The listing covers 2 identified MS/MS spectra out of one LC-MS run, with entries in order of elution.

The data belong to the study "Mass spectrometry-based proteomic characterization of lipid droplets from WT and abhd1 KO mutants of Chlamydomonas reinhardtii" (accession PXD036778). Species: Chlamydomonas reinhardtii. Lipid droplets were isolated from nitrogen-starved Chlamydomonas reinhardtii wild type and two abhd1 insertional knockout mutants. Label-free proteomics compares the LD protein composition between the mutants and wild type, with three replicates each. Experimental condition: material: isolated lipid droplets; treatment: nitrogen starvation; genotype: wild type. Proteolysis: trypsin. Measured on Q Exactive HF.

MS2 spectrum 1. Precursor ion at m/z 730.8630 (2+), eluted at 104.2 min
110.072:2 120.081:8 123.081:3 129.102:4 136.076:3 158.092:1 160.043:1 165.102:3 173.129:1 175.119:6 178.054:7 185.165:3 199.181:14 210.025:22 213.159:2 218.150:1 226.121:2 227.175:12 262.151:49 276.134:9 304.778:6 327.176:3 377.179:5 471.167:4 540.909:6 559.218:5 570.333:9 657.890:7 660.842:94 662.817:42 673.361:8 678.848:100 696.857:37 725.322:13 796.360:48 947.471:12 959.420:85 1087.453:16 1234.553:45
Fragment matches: y1 = 175.119, y2 = 262.151, y3 = 377.179, y6 = 725.322, y7 = 796.360, y8 = 959.420, y10 = 1234.553, b2 = 227.175, y1-NH3 = 158.092, a2 = 199.181, internal FQ = 276.134, immonium F = 120.081, immonium Y = 136.076
Plausible peptides:
1. LIFQYASFNN[Deamidated]SR (99%)
Theoretical neutral mass: 1459.7096 Da

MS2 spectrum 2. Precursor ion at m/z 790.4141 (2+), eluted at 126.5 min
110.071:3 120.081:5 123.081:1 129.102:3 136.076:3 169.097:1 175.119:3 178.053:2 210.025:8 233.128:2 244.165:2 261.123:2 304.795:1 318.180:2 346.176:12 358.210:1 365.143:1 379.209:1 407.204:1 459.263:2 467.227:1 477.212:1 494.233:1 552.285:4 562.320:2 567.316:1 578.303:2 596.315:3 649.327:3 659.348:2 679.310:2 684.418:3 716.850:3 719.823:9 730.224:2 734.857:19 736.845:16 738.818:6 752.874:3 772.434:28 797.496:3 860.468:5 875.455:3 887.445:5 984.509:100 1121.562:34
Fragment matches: y1 = 175.119, y7 = 659.348, y8 = 772.434, y9 = 887.445, y10 = 984.509, y11 = 1121.562, b3 = 346.176, b4 = 459.263, b5 = 596.315, y11-H2O++ = 552.285, b5-H2O = 578.303, a3 = 318.180, immonium H = 110.071, immonium F = 120.081
Plausible peptides:
1. [Formyl]-VAFIHPDLGLGGAER (85%)
2. other (15%)
Theoretical neutral mass: 1578.8154 Da